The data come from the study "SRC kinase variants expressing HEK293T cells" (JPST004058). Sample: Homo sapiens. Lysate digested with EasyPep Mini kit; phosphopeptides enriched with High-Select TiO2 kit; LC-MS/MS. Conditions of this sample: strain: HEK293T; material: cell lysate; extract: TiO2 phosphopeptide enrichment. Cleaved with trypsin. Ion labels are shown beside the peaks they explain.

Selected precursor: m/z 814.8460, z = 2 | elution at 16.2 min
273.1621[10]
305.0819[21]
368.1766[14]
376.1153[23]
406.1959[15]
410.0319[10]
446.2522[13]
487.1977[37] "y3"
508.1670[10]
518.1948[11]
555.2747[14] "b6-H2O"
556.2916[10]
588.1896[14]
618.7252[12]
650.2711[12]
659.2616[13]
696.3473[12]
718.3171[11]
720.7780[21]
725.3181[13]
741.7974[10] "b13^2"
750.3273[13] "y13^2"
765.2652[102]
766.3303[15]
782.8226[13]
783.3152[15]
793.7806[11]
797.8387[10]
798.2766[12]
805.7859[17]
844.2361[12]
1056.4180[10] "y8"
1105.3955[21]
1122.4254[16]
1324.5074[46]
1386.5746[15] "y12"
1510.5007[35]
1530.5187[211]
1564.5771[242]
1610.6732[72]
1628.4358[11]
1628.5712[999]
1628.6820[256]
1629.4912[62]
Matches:
1. ELAASTSEDTHPY(+79.97)K 90%
Mods: phosphorylation on Y13; Elemental formula: C66H102N17O29P; Theoretical neutral mass: 1627.6767 Da; Backbone bonds with an ion: 5 of 13; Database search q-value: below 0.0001; Protein's organism: Homo sapiens; Observed mass: 1627.677 Da